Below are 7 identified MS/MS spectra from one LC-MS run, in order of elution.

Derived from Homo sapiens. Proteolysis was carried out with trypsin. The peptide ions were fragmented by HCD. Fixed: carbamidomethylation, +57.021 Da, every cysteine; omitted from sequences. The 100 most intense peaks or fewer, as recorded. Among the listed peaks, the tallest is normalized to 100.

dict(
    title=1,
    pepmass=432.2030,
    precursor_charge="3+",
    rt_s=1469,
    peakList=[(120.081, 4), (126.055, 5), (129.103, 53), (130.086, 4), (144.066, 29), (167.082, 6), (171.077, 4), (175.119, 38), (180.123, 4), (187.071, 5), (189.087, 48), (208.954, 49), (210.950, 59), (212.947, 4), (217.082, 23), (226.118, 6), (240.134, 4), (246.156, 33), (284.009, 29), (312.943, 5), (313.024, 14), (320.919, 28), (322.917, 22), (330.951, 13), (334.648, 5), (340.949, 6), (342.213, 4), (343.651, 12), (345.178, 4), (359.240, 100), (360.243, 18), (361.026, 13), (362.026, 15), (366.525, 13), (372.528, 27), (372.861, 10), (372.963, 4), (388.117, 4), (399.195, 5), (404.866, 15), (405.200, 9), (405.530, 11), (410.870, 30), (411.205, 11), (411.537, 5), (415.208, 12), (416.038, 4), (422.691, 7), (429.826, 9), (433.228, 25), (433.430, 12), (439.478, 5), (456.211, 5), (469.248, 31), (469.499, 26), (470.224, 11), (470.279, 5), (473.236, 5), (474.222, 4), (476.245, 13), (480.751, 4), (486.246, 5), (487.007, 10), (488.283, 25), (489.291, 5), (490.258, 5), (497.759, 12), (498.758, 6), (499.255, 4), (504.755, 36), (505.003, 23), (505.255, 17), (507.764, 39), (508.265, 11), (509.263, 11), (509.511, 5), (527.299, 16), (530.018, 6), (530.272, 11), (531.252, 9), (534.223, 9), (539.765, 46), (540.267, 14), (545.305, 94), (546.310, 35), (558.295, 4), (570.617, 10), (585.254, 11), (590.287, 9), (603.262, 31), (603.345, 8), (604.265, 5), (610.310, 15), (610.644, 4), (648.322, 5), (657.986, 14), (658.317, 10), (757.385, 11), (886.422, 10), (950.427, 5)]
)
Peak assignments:
y1 +R	175.119
y2 +A	246.156
y3 +L	359.240
y3^2	180.123
y4 +E	488.283
y5 +G	545.305
y8 +EEM(ox)	950.427
y9^2 +K	539.765
y10^2 +T	590.287
b2 +DT	217.082
b3 +K	345.178
b4 +E	474.222
b5 +E	603.262
y3-NH3	342.213
y4-H2O	470.279
y5-H2O	527.299
y7-CH4SO	757.385
y8-CH4SO	886.422
y9-CH4SO^2	507.764
y9-NH3^2	531.252
b4-H2O	456.211
b5-H2O	585.254
a2	189.087
prec-CH4SO^3	410.870
internal-KEEM(ox)	534.223
y3 isotope	360.243
prec-CH4SO^3 isotope	411.205
prec-CH4SO^3 2nd isotope	411.537
y4 isotope	489.291
y9-CH4SO^2 isotope	508.265
y9^2 isotope	540.267
y5 isotope	546.310
b5 isotope	604.265
Peptide: DTKEEM(ox)GELAR
Probability correct: 0.99
Also possible: -
Theoretical neutral mass: 1293.5871 Da

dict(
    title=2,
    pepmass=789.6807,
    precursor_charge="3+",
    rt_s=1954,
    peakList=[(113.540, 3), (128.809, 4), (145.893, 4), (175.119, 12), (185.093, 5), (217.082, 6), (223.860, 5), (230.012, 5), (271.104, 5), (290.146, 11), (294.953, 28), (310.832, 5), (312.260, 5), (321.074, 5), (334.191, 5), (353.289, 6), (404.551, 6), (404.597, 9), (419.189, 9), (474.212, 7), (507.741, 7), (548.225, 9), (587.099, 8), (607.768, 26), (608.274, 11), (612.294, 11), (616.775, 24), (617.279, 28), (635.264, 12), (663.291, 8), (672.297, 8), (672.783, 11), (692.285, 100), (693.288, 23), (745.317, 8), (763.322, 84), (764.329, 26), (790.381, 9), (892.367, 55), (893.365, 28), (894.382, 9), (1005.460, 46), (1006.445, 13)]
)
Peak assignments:
y1 +R	175.119
y2 +D	290.146
y3 +E	419.189
y4 +E	548.225
y5 +S	635.264
y6 +G	692.285
y7 +A	763.322
y8 +E	892.367
y9 +L	1005.460
b2 +SP	185.093
b7	612.294
y7-H2O	745.317
internal-SE	217.082
y6 isotope	693.288
y7 isotope	764.329
y8 isotope	893.365
Peptide: SPTPSAASSSASNSELEAGSEEDR with an M+1 precursor
Probability correct: 0.90
Also possible: -
Theoretical neutral mass: 2365.0153 Da

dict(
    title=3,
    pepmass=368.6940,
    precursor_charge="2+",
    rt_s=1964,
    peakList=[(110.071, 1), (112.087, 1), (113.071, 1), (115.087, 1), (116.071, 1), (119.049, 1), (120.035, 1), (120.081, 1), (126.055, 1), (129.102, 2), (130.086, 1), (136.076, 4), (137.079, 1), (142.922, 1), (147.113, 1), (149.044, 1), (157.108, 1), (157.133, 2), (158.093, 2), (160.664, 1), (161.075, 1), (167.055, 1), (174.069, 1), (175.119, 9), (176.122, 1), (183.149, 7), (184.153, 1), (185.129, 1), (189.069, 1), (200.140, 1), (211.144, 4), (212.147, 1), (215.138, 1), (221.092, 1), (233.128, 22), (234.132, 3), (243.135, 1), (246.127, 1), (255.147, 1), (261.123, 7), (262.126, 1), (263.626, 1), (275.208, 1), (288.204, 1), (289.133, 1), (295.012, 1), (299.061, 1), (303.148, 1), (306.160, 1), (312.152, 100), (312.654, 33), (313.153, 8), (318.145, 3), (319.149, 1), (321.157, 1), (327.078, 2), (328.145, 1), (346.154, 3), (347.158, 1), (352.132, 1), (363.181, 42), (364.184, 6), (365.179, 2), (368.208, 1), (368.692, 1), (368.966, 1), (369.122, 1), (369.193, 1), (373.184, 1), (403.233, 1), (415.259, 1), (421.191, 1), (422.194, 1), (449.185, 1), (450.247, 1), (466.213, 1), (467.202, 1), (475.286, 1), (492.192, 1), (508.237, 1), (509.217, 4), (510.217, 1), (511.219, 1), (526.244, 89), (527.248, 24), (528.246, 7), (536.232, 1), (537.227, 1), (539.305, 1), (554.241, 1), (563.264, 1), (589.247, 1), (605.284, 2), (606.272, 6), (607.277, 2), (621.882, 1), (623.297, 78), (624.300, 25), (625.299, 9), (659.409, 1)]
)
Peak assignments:
y1 +R	175.119
y2 +M	306.160
y3 +G	363.181
y4 +Y	526.244
y4^2	263.626
y5 +P	623.297
y5^2	312.152
b2 +IP	211.144
y1-H2O	157.108
y1-NH3	158.093
y2-NH3	289.133
y3-NH3	346.154
y4-H2O	508.237
y4-NH3	509.217
y5-NH3	606.272
a2	183.149
prec^2	368.692
internal-GM-CO	161.075
internal-GM	189.069
internal-YG	221.092
internal-PY-CO	233.128
internal-PY	261.123
internal-PYG	318.145
internal-YGM	352.132
internal-PYGM	449.185
immonium R-NH3	112.087
immonium Y	136.076
immonium Y isotope	137.079
y1 isotope	176.122
a2 isotope	184.153
b2 isotope	212.147
internal-PY-CO isotope	234.132
internal-PY isotope	262.126
y5^2 isotope	312.654
y5^2 2nd isotope	313.153
internal-PYG isotope	319.149
y3-NH3 isotope	347.158
y3 isotope	364.184
prec^2 isotope	369.193
y4-NH3 isotope	510.217
y4-NH3 2nd isotope	511.219
y4 isotope	527.248
y5-NH3 isotope	607.277
y5 isotope	624.300
y5 2nd isotope	625.299
Peptide: IPYGMR
Probability correct: 0.98
Also possible: -
Theoretical neutral mass: 735.3738 Da

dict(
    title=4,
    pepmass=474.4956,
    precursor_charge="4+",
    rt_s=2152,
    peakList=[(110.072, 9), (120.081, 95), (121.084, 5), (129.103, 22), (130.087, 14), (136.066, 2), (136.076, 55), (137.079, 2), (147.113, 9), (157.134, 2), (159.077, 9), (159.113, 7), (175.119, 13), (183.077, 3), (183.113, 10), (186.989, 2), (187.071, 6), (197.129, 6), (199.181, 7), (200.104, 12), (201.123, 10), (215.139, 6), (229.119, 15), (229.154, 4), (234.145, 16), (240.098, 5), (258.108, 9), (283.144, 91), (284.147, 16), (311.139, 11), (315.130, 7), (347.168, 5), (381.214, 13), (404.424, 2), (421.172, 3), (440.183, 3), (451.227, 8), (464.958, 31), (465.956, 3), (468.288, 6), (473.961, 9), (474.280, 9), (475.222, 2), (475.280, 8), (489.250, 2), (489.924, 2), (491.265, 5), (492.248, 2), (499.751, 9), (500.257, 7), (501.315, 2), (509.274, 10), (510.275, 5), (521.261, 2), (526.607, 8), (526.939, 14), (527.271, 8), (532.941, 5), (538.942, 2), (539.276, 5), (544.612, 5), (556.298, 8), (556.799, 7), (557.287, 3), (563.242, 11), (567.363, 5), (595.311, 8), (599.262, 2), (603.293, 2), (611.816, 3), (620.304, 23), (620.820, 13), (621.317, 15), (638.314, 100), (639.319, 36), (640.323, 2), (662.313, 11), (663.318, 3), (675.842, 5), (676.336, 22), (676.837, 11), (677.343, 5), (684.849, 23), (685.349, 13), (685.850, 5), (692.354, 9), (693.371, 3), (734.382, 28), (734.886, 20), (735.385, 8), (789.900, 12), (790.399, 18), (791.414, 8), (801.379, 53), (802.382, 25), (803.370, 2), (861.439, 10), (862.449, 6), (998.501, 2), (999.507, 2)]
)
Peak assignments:
y1 +R	175.119
y3 +GD	347.168
y5 +SE	563.242
y6 +V	662.313
y7 +K	790.399
y8 +A	861.439
y9 +H	998.501
y9^2	499.751
y10^2 +L	556.298
y11^2 +E	620.820
y12^2 +Q	684.849
y13^2 +V	734.382
y13^3	489.924
b2 +LD	229.119
y11-H2O^2	611.816
y12-H2O^2	675.842
y12-NH3^2	676.336
y14-NH3^2	789.900
b5-H2O	509.274
b6-NH3	638.314
a2	201.123
internal-DAQ	315.130
internal-ELHA	451.227
immonium H	110.072
y9^2 isotope	500.257
b5-H2O isotope	510.275
y10^2 isotope	556.799
y11^2 isotope	621.317
b6-NH3 isotope	639.319
b6-NH3 2nd isotope	640.323
y6 isotope	663.318
y12-NH3^2 isotope	676.837
y12-NH3^2 2nd isotope	677.343
y12^2 isotope	685.349
y12^2 2nd isotope	685.850
y13^2 isotope	734.886
y13^2 2nd isotope	735.385
y8 isotope	862.449
y9 isotope	999.507
Peptide: LDAQVQELHAKVSEGDR
Probability correct: 0.99
Also possible: -
Theoretical neutral mass: 1893.9545 Da

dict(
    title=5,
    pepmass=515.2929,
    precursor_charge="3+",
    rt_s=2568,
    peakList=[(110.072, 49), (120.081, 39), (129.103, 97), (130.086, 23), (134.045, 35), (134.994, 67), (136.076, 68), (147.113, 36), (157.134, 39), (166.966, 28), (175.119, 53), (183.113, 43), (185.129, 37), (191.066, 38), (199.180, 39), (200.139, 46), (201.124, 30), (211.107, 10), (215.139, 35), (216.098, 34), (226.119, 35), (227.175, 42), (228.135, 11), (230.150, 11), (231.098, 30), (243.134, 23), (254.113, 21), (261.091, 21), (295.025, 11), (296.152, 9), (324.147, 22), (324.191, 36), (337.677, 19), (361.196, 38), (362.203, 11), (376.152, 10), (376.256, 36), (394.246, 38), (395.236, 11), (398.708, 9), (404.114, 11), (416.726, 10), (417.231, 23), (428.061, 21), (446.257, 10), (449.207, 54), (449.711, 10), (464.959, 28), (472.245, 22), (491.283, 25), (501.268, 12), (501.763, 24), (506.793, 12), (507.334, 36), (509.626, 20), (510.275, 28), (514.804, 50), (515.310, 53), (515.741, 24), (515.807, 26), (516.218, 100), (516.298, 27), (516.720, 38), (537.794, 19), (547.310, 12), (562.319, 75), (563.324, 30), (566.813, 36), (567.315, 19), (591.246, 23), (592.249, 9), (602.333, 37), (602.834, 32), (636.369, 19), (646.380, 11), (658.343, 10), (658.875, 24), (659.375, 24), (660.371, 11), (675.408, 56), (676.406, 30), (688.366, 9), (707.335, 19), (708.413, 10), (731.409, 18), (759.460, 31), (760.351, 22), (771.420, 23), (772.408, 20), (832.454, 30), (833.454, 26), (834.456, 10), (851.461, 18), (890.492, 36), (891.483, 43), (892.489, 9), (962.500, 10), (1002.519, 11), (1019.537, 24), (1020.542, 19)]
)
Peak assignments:
y1 +K	147.113
y3 +TK	376.256
y4 +D	491.283
y5 +A	562.319
y6 +L	675.408
y8 +SQ	890.492
y9 +Q(deam)	1019.537
y9^2	510.275
y10^2 +L	566.813
y11^2 +A	602.333
y12^2 +L	658.875
y13^2 +V	708.413
b2 +QV	228.135
y1-H2O	129.103
y1-NH3	130.086
y9-NH3	1002.519
y9-H2O^2	501.268
y9-NH3^2	501.763
b2-NH3	211.107
b3-NH3	324.191
b4-H2O	394.246
b5-H2O	507.334
b6-H2O	636.369
b8-H2O	851.461
a2	200.139
prec-NH3^3	509.626
y5 isotope	563.324
y10^2 isotope	567.315
y11^2 isotope	602.834
y12^2 isotope	659.375
y6 isotope	676.406
y9 isotope	1020.542
Peptide: QVLALQ(deam)SQLADTKK
Probability correct: 0.85
Also possible: QVLALQSQ(deam)LADTKK - 0.10
Theoretical neutral mass: 1542.8617 Da

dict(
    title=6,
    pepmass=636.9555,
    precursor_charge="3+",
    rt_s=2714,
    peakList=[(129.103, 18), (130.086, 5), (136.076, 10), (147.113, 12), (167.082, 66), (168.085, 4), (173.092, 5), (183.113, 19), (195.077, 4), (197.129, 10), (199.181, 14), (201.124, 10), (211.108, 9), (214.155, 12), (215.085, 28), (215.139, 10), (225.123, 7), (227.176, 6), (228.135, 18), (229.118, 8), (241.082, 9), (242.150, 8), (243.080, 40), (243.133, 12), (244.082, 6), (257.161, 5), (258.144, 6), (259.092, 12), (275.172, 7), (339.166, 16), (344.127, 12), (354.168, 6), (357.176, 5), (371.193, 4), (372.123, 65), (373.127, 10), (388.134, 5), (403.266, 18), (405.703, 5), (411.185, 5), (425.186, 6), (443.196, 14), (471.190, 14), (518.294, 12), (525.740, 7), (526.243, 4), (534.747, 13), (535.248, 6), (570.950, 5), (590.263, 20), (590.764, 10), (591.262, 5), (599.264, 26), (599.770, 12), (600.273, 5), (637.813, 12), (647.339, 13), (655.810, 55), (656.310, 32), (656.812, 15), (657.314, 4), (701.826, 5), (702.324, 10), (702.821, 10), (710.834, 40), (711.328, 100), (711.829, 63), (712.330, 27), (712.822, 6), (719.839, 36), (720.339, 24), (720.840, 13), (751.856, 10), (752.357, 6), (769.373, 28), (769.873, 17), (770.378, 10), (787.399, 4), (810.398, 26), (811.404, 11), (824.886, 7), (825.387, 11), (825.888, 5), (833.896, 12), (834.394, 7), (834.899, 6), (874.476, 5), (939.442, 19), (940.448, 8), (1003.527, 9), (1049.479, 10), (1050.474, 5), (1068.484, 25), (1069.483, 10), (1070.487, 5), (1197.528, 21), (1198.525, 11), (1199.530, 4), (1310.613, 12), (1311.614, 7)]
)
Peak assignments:
y1 +K	147.113
y2 +Q	275.172
y3 +K	403.266
y4 +D	518.294
y5 +E	647.339
y6 +Y	810.398
y6^2	405.703
y7 +E	939.442
y8 +E	1068.484
y8^2	534.747
y9 +E	1197.528
y9^2	599.264
y10 +L	1310.613
y10^2	655.810
y11^2 +Q	719.839
y12^2 +V	769.373
y13^2 +E	833.896
b2 +(pyro)-QM	243.080
b3 +E	372.123
b4 +V	471.190
y1-H2O	129.103
y1-NH3	130.086
y2-H2O	257.161
y2-NH3	258.144
y8-H2O^2	525.740
y9-H2O^2	590.263
y11-H2O^2	710.834
y11-NH3^2	711.328
y13-H2O^2	824.886
y13-NH3^2	825.387
a2	215.085
a3	344.127
a4	443.196
internal-EV-CO	201.124
internal-EV-H2O	211.108
internal-QL-CO	214.155
internal-LE-CO	215.139
internal-LE-H2O	225.123
internal-VQ	228.135
internal-EV	229.118
internal-EE-H2O	241.082
internal-QL	242.150
internal-LE	243.133
internal-EE	259.092
internal-EVQ-H2O	339.166
internal-EVQ	357.176
internal-QLE	371.193
internal-EEE	388.134
immonium Y	136.076
b2 isotope	244.082
b3 isotope	373.127
y8-H2O^2 isotope	526.243
y8^2 isotope	535.248
y9-H2O^2 isotope	590.764
y9-H2O^2 2nd isotope	591.262
y9^2 isotope	599.770
y9^2 2nd isotope	600.273
y10^2 isotope	656.310
y10^2 2nd isotope	656.812
y10^2 3rd isotope	657.314
y11-NH3^2 isotope	711.829
y11-NH3^2 2nd isotope	712.330
y11^2 isotope	720.339
y11^2 2nd isotope	720.840
y12^2 isotope	769.873
y12^2 2nd isotope	770.378
y6 isotope	811.404
y13-NH3^2 isotope	825.888
y13^2 isotope	834.394
y13^2 2nd isotope	834.899
y7 isotope	940.448
y8 isotope	1069.483
y8 2nd isotope	1070.487
y9 isotope	1198.525
y9 2nd isotope	1199.530
y10 isotope	1311.614
Peptide: (pyro)-QMEVQLEEEYEDKQK
Probability correct: 0.99
Also possible: -
Theoretical neutral mass: 1907.8459 Da

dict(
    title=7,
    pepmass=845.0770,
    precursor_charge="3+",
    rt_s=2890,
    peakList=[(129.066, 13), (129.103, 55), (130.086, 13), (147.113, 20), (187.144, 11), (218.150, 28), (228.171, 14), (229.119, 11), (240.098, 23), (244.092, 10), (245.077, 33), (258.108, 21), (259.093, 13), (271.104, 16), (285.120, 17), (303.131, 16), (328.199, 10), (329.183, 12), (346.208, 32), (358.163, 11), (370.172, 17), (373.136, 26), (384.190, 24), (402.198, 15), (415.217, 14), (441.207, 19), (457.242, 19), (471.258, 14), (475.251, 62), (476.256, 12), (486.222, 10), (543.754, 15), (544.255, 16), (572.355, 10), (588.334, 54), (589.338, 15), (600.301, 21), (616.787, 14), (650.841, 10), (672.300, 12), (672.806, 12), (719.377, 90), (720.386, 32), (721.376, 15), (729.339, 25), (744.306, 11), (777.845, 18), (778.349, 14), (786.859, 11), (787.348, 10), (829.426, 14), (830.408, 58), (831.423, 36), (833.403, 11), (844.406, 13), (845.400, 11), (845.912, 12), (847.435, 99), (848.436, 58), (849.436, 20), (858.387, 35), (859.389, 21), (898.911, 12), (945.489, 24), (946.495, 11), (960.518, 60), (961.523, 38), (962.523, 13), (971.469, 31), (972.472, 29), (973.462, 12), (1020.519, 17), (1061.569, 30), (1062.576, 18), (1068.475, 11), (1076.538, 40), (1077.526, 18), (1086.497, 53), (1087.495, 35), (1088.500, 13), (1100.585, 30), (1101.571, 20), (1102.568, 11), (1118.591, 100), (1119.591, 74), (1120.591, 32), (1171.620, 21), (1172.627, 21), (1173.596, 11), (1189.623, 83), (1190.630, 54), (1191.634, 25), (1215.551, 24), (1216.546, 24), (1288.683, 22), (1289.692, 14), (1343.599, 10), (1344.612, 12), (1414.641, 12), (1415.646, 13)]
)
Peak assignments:
y1 +K	147.113
y2 +A	218.150
y3 +Q	346.208
y4 +E	475.251
y5 +L	588.334
y6 +M	719.377
y7 +Q	847.435
y8 +I	960.518
y9 +T	1061.569
y10 +G	1118.591
y11 +A	1189.623
b2 +VK	228.171
b4 +DQ	471.258
b5 +E	600.301
b6 +E	729.339
b7 +E	858.387
b8 +L	971.469
b9 +D	1086.497
b9^2	543.754
b10 +E	1215.551
b11 +Q	1343.599
b11^2	672.300
b12 +A	1414.641
b14^2 +GT	786.859
y1-H2O	129.103
y1-NH3	130.086
y3-H2O	328.199
y3-NH3	329.183
y4-H2O	457.242
y7-H2O	829.426
y7-NH3	830.408
y7-H2O^2	415.217
y10-H2O	1100.585
y10-NH3	1101.571
y11-H2O	1171.620
y12-NH3^2	650.841
b9-H2O	1068.475
b14-H2O^2	777.845
b16-NH3^2	898.911
internal-AG	129.066
internal-LD	229.119
internal-QE-H2O	240.098
internal-DQ	244.092
internal-DE	245.077
internal-QE	258.108
internal-EE	259.093
internal-ELD	358.163
internal-DQE	373.136
internal-LDEQ	486.222
y4 isotope	476.256
b9^2 isotope	544.255
y5 isotope	589.338
b11^2 isotope	672.806
y6 isotope	720.386
b14-H2O^2 isotope	778.349
y7 isotope	848.436
y7 2nd isotope	849.436
b7 isotope	859.389
y8 isotope	961.523
y8 2nd isotope	962.523
b8 isotope	972.472
y9 isotope	1062.576
b9 isotope	1087.495
b9 2nd isotope	1088.500
y10-NH3 isotope	1102.568
y10 isotope	1119.591
y10 2nd isotope	1120.591
y11-H2O isotope	1172.627
y11 isotope	1190.630
y11 2nd isotope	1191.634
b10 isotope	1216.546
b11 isotope	1344.612
b12 isotope	1415.646
Peptide: VKDQEEELDEQAGTIQMLEQAK with an M+1 precursor
Probability correct: 0.90
Also possible: -
Theoretical neutral mass: 2531.2061 Da